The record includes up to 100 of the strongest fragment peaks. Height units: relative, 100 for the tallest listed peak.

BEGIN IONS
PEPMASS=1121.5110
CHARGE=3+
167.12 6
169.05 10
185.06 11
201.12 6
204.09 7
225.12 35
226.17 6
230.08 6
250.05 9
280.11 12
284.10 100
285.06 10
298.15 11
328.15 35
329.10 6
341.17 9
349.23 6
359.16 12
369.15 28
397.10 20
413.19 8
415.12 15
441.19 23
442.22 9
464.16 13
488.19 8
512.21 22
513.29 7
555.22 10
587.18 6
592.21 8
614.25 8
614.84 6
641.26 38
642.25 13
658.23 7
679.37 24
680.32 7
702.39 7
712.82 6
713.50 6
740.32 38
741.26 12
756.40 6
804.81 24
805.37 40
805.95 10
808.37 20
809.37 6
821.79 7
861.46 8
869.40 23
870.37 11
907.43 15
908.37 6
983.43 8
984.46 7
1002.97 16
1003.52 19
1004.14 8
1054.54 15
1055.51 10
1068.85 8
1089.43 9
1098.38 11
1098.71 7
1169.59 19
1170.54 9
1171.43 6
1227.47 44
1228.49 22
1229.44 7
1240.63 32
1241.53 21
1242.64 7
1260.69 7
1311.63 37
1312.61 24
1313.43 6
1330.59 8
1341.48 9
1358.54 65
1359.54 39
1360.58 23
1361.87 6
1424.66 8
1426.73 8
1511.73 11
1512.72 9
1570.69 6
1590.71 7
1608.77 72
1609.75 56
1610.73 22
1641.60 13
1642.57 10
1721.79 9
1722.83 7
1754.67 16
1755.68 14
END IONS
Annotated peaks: 250.05 = y2 +CK, 349.23 = y3 +V, 464.16 = y4 +D, 592.21 = y5 +K, 679.37 = y6 +S, 808.37 = y7 +E, 907.43 = y8 +V, 1054.54 = y9 +F, 1169.59 = y10 +D, 1240.63 = y11 +A, 1311.63 = y12 +A, 1424.66 = y13 +L, 1511.73 = y14 +S, 756.40 = y14++, 805.37 = y15++ +P, 1721.79 = y16 +L, 861.46 = y16++, 1002.97 = y19++ +PAD, 1361.87 = y25++, 225.12 = b2 +SH, 328.15 = b3 +C, 441.19 = b4 +I, 512.21 = b5 +A, 641.26 = b6 +E, 740.32 = b7 +V, 869.40 = b8 +E, 983.43 = b9 +N, 1098.38 = b10 +D, 1227.47 = b11 +E, 614.25 = b11++, 1358.54 = b12 +M, 1641.60 = b15 +PAD, 821.79 = b15++, 1754.67 = b16 +L, 1590.71 = y15-H2O, 1341.48 = b12-NH3, 413.19 = a4, 1330.59 = a12, 1608.77 = y15 or b30++, 442.22 = b4 13C, 513.29 = b5 13C, 642.25 = b6 13C, 680.32 = y6 13C, 741.26 = b7 13C, 809.37 = y7 13C, 870.37 = b8 13C, 908.37 = y8 13C, 1055.51 = y9 13C, 1170.54 = y10 13C, 1241.53 = y11 13C, 1312.61 = y12 13C, 1359.54 = b12 13C, 1512.72 = y14 13C, 1642.57 = b15 13C, 1722.83 = y16 13C, 1755.68 = b16 13C
Assignment: SHCIAEVENDEMPADLPSLAADFVESKDVCK
Chance of being right: 99%
Modified residues: none | Molecular formula: C142H224N36O52S3 | Mass error: -1.2 ppm | Share of listed intensity explained: 63% | Bonds covered: 26 of 30 | Protein match: Albumin (ALB, P02768) | Organism: Homo sapiens | Observed mass: 3361.511 Da

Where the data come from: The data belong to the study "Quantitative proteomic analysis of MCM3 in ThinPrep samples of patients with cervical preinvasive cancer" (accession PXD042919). Species sampled: Homo sapiens. The enzyme used for digestion was trypsin. Low-resolution MS/MS; allow 0.5 m/z on fragment masses.